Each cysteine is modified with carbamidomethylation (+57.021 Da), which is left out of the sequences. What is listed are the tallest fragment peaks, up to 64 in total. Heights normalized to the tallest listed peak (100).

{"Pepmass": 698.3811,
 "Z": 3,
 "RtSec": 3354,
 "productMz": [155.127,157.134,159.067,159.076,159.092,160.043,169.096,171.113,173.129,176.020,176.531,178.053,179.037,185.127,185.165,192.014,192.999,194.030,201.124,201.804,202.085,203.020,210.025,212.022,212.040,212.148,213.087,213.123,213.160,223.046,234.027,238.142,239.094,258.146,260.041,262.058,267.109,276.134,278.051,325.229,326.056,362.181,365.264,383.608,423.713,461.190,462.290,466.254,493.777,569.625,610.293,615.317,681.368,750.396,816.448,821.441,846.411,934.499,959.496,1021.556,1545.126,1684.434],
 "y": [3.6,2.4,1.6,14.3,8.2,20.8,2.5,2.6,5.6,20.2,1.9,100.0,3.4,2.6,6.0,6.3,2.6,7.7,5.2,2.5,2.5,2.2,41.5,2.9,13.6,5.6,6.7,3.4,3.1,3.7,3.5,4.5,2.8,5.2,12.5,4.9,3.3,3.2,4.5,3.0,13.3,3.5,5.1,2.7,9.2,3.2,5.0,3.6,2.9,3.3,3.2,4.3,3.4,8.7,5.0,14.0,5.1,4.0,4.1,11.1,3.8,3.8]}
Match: SAVADK[Label:13C(6)15N(2)]HELLSLASSNHLGK[Label:13C(6)15N(2)]
Certainty: very strong
Mods: a heavy SILAC label on K6 and a heavy SILAC label on K20
Formula: C77[13C]12H149N23[15N]4O30
Monoisotopic mass: 2092.1248 Da
Error: -1.6 ppm
Backbone bonds with an ion: 11 of 19
Protein: Eukaryotic translation initiation factor 3 subunit H (EIF3H, O15372)
Residues: 222-241
Protein's organism: Homo sapiens
Neutral mass: 2092.121 Da
Fragment ions:
155.127	y(1)
159.076	b(2)
212.148	y(2)
258.146	b(3)
325.229	y(3)
423.713	b(8)++
462.290	y(4)
750.396	y(7)
816.448	y(15)-H2O++
821.441	y(8)
846.411	b(8)
959.496	b(9)
1021.556	y(10)

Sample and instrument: This one is from Homo sapiens. Sample conditions: strain: HEK293; material: cells; extract: streptavidin pulldown; silac mix: light naive cells vs heavy SBP-tagged eIF4A1-expressing cells. Enzyme used for proteolysis: trypsin. The mass spectrometer was Q Exactive.